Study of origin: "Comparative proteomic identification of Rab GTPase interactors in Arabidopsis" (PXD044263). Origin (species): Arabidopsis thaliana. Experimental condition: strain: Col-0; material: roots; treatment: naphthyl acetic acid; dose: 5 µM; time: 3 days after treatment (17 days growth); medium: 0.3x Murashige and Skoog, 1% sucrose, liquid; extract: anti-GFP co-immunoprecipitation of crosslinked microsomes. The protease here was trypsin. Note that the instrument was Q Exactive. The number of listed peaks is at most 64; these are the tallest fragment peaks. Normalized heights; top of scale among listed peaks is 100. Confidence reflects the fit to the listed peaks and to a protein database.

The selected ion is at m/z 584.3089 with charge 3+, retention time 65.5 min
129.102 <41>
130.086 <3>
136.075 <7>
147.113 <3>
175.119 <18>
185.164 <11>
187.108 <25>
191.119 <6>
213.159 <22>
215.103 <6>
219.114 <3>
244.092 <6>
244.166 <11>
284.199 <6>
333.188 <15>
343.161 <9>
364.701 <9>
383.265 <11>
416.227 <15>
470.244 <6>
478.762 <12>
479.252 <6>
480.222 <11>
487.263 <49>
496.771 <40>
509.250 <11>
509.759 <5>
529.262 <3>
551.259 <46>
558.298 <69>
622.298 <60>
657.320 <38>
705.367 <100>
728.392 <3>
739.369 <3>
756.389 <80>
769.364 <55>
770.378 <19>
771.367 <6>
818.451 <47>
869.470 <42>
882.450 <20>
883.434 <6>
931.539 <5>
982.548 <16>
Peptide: GVEKDQVLLFAAM(ox)ASR
ID confidence: near certain, 99%
Chemical formula: C76H127N21O24S; Theoretical neutral mass: 1749.9084 Da; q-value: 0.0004; Neutral mass: 1749.905 Da; Order not fixed by the main ion series: G1-D5, A14-S15
Fragment annotation:
mz,ion
129.10,a2
175.12,y1
185.16,int(VL-CO)
191.12,int(FA-CO)
213.16,int(VL)
219.11,int(FA)
244.09,int(DQ)
333.19,y3
343.16,int(DQV)
416.23,y4-CH4SO
480.22,y4
487.26,y5-CH4SO
529.26,b5
551.26,y5
558.30,y6-CH4SO
622.30,y6
657.32,b6
705.37,y7-CH4SO
728.39,a7
739.37,b7-NH3
756.39,b7
769.36,y7
818.45,y8-CH4SO
869.47,b8
882.45,y8
931.54,y9-CH4SO
982.55,b9